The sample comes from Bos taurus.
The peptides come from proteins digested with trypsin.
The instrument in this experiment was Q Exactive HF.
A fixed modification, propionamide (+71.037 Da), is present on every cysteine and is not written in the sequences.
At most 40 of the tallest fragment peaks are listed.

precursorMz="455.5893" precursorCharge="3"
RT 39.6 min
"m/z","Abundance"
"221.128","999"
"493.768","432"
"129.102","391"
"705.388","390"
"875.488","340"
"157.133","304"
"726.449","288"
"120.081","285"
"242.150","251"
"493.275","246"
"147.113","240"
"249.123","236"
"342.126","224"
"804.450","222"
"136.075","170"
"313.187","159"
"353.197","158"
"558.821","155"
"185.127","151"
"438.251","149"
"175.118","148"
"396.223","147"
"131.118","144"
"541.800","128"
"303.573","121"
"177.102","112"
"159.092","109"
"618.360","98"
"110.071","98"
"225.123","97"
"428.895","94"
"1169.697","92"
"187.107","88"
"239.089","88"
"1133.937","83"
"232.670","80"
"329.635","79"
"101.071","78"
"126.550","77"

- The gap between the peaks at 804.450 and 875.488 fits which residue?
  The two peaks differ by 71.038; this matches alanine (A), residue mass 71.037.

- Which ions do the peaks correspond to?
  y1+	175.118
y5+	618.360
y6+	705.388
y6++	353.197
y7+	804.450
y8+	875.488
y8++	438.251
y10++	558.821
b2+	249.123
y9-H2O++	493.275
y9-NH3++	493.768
a2+	221.128
int. VS	187.107
int. LQ	242.150
int. LQA	313.187
immonium Q	101.071
immonium F	120.081

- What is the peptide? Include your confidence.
    TFLQAVSSEKVR - 99%

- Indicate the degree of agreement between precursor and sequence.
  Calculated m/z 455.5893 implies an error of +0.1 ppm.